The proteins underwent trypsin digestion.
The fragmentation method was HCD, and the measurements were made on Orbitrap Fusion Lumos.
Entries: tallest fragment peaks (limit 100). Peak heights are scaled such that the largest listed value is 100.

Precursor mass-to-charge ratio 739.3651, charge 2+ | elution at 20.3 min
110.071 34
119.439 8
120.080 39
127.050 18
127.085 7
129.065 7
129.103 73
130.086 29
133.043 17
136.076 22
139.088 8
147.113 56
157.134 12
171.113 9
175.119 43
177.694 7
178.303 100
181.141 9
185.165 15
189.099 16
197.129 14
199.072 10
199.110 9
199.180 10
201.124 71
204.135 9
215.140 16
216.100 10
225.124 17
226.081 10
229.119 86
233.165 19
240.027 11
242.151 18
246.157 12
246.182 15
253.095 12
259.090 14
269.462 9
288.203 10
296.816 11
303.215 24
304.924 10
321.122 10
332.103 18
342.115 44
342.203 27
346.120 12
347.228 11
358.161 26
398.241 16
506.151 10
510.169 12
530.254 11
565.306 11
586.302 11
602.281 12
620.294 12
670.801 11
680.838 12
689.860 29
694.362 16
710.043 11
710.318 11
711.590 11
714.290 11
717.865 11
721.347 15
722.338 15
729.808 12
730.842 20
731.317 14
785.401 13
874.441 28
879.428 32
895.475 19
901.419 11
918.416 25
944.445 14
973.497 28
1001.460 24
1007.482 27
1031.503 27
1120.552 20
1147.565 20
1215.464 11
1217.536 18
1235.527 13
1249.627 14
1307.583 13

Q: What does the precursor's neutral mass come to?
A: That works out to 1476.716 Da: (m/z − 1.00728) × 2.

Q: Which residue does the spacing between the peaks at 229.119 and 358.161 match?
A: The difference is 129.042, which corresponds to glutamate (E), residue mass 129.043.

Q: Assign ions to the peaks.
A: y1 147.113, y2 303.215, y4 565.306, y5 694.362, y7 879.428, y8 1007.482, y9 1120.552, y10 1249.627, b2 229.119, b3 358.161, y1-18 129.103, y1-17 130.086, y11-18^2 680.838, a2 201.124, p-17^2 730.842, imm F 120.080

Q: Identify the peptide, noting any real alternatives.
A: VEELQNAEFDRK (90%)